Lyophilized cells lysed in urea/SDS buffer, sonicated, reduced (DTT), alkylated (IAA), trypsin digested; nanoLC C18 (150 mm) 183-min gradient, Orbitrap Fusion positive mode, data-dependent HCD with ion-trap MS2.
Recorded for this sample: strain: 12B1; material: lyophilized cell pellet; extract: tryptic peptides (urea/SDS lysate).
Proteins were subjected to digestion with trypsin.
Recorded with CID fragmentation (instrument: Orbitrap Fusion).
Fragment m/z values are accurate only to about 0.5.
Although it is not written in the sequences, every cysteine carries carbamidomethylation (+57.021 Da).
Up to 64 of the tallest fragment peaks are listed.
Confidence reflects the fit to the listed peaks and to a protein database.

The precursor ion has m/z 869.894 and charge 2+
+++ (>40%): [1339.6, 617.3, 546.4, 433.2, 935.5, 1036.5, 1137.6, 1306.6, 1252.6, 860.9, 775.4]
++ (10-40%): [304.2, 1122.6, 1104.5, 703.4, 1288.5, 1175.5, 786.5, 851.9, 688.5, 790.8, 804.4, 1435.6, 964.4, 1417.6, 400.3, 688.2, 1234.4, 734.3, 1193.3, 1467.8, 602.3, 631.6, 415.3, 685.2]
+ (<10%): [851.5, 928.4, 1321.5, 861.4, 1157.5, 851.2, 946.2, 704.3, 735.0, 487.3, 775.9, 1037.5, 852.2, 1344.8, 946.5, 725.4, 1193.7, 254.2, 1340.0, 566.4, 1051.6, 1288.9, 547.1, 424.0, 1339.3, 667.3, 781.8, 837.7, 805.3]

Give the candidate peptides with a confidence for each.
- GTIQSDTTCSAALEER - 99%

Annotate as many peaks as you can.
254.2 b_3-H2O; 304.2 y_2; 400.3 b_4; 415.3 y_3-H2O; 433.2 y_3; 487.3 b_5; 546.4 y_4; 602.3 b_6; 617.3 y_5; 685.2 b_7-H2O; 688.5 y_6; 703.4 b_7; 704.3 b_7 iso1; 725.4 y_13-H2O++; 734.3 y_13++; 775.4 y_7; 790.8 y_14++; 804.4 b_8; 805.3 b_8 iso1; 860.9 p-H2O++; 935.5 y_8; 946.5 b_9-H2O; 964.4 b_9; 1036.5 y_9; 1037.5 y_9 iso1; 1051.6 b_10; 1104.5 b_11-H2O; 1122.6 b_11; 1137.6 y_10; 1175.5 b_12-H2O; 1193.7 b_12; 1252.6 y_11; 1288.5 b_13-H2O; 1306.6 b_13; 1339.6 y_12; 1417.6 b_14-H2O; 1435.6 b_14; 1467.8 y_13

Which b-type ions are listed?
b4, b5, b6, b7, b8, b9, b10, b11, b12, b13 and b14.

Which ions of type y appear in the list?
y2, y3, y4, y5, y6, y7, y8, y9, y10, y11, y12, y13 and y14.

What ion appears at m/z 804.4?
Peak at m/z 804.4, assigned b_8: the first 8 residues (GTIQSDTT), charge 1+.